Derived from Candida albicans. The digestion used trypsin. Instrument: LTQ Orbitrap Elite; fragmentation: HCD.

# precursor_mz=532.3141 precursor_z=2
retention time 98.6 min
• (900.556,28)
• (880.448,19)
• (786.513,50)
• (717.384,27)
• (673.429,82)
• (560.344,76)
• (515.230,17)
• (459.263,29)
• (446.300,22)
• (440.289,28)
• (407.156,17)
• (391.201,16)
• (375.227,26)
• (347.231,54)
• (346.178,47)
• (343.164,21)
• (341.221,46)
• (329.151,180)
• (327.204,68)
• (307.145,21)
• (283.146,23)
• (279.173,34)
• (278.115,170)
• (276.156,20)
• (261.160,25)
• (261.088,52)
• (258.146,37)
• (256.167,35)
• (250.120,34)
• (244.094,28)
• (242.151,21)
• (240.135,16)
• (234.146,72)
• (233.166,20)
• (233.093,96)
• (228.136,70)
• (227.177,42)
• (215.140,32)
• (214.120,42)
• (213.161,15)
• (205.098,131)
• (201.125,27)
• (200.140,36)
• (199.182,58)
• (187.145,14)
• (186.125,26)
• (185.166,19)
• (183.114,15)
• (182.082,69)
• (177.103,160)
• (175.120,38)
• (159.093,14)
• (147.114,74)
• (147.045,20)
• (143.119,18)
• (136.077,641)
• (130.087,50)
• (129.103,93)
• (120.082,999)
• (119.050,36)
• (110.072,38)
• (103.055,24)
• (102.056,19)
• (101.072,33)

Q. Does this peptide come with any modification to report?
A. No.

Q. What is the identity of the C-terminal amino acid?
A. Lysine, K.

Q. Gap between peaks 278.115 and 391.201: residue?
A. The observed gap, 113.086, agrees with the residue mass of leucine or isoleucine (L/I), 113.084.

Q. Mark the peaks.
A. y1 (147.114), y2 (234.146), y3 (347.231), y4 (446.300), y5 (560.344), y6 (673.429), y7 (786.513), y8 (900.556), b2 (278.115), b3 (391.201), y1-H2O (129.103), y1-NH3 (130.087), y4-NH3(2+) (215.140), b2-NH3 (261.088), a2 (250.120), internal-INV (327.204), internal-NII (341.221), internal-IINV (440.289), imm Y (136.077)

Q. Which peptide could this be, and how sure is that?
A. YNIINVLSK (confidence 0.99)

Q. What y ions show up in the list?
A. y1, y2, y3, y4, y5, y6, y7 and y8.

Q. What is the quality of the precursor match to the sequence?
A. The expected m/z is 532.3109, making the error +5.9 ppm.

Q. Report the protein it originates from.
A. non-specific serine/threonine protein kinase (KIN2, A0A1D8PRN8), residues 966 to 974.

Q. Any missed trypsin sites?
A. No, none.